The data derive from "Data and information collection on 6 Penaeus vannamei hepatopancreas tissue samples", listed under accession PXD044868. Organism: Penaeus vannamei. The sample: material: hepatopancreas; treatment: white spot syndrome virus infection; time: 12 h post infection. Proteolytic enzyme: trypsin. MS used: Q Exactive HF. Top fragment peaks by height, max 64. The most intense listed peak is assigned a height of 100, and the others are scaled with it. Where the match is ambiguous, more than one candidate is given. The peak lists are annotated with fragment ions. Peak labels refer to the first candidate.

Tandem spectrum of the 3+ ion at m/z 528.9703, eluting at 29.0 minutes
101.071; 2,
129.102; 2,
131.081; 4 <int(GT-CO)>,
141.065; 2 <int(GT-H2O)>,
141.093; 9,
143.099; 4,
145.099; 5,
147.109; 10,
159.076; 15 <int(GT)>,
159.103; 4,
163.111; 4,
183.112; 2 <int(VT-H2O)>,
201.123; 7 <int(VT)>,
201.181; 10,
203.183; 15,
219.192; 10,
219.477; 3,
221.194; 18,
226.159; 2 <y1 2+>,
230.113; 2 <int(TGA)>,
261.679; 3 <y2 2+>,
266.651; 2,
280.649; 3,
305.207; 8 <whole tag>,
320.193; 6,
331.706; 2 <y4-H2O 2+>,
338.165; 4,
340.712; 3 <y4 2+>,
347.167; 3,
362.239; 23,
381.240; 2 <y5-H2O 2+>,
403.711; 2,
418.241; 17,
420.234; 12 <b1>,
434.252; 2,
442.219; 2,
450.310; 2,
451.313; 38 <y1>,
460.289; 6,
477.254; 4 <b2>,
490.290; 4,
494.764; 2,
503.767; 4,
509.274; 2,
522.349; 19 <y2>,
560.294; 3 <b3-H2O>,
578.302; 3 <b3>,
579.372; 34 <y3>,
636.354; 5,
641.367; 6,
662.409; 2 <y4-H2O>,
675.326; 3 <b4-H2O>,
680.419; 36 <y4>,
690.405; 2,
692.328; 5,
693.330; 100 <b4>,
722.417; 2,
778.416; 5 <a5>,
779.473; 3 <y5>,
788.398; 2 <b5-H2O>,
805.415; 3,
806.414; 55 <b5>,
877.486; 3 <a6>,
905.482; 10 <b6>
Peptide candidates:
#1 [iTRAQ8plex]-DGTDLVTGAK[iTRAQ8plex] (0.75)
Precursor neutral mass: 1583.889 Da